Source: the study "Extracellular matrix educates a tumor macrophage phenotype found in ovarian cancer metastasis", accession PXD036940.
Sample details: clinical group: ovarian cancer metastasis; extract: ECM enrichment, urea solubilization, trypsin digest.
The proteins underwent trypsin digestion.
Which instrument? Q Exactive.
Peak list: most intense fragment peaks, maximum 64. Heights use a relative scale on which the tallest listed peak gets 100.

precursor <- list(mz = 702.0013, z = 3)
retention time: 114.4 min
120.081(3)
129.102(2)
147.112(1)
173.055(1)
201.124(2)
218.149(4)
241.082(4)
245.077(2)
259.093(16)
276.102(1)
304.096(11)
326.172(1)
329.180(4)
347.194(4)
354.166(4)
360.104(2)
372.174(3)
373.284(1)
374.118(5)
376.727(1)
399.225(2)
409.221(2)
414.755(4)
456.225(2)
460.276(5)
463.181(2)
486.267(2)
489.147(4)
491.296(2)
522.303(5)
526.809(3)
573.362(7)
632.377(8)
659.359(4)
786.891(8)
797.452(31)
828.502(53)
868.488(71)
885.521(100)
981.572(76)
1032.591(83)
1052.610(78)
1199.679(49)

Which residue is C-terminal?
Lysine, symbol K.

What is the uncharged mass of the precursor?
Neutral mass: 2102.982 Da; formula: (m/z − 1.00728) × 3.

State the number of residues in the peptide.
The peptide is 19 residues long.

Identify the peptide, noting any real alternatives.
DGMLDDEEFALASHLIEAK, 99%

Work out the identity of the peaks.
mz,ion
120.081,F immonium
129.102,y(1)-H2O
147.112,y(1)
173.055,b(2)
201.124,y(2)-NH3
218.149,y(2)
241.082,internal-EE-H2O
245.077,internal-DE
259.093,internal-EE
276.102,a(3)
304.096,b(3)
329.180,y(3)-H2O
347.194,y(3)
360.104,internal-DDE
374.118,internal-DEE
399.225,y(7) 2+
409.221,internal-LASH
460.276,y(4)
489.147,internal-DDEE
526.809,y(10) 2+
573.362,y(5)
786.891,y(14) 2+
797.452,y(7)
868.488,y(8)
981.572,y(9)
1052.610,y(10)
1199.679,y(11)

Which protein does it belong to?
EH domain-containing protein 2 (EHD2, Q9NZN4), residues 498 to 516.

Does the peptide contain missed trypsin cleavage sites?
No site was missed.